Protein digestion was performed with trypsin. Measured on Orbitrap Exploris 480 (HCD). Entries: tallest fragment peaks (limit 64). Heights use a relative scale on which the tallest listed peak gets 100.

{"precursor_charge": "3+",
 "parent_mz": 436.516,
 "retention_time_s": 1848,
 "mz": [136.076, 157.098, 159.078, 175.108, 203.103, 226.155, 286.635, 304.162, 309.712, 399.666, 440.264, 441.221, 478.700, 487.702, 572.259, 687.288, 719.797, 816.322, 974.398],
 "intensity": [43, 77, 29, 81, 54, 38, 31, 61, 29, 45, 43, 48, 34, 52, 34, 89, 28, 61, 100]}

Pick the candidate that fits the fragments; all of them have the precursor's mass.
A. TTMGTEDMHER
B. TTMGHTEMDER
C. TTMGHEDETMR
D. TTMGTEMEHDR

(A)
b and y ion matches: 9 for A, 4 for B, 3 for C and 5 for D.

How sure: confident
Ions assigned: 974.398 y8 | 687.288 y5 | 175.108 a2 | 304.162 y2 | 816.322 y6 | 203.103 b2 | 487.702 y8++ | 441.221 y3 | 399.666 y6-H2O++ | 478.700 y8-H2O++ | 572.259 y4 | 286.635 y4++ | 159.078 internal-GT